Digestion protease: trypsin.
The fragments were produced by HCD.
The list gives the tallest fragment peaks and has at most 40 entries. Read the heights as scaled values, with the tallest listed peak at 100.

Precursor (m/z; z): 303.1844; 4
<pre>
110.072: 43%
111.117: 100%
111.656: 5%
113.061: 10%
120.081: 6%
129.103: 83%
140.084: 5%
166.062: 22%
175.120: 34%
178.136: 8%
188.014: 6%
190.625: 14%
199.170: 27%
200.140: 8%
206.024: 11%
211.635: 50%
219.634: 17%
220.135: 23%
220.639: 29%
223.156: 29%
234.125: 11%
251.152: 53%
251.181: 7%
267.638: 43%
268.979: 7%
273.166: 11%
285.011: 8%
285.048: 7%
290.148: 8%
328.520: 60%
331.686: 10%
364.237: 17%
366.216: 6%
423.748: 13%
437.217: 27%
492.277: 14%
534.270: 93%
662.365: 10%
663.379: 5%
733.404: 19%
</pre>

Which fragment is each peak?
175.120 [y(1)]; 290.148 [y(2)]; 437.217 [y(3)]; 534.270 [y(4)]; 267.638 [y(4)^2]; 662.365 [y(5)]; 331.686 [y(5)^2]; 733.404 [y(6)]; 423.748 [y(7)^2]; 492.277 [y(8)^2]; 328.520 [y(8)^3]; 366.216 [y(9)^3]; 364.237 [b(3)]; 200.140 [internal-AK]; 223.156 [internal-LH-CO]; 251.152 [internal-LH]; 110.072 [imm(H)]; 120.081 [imm(F)]

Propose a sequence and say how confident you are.
ILHLAKPFDR
P(correct): 99%
Close rivals: none found

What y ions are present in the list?
y1, y2, y3, y4, y5, y6, y7, y8 and y9.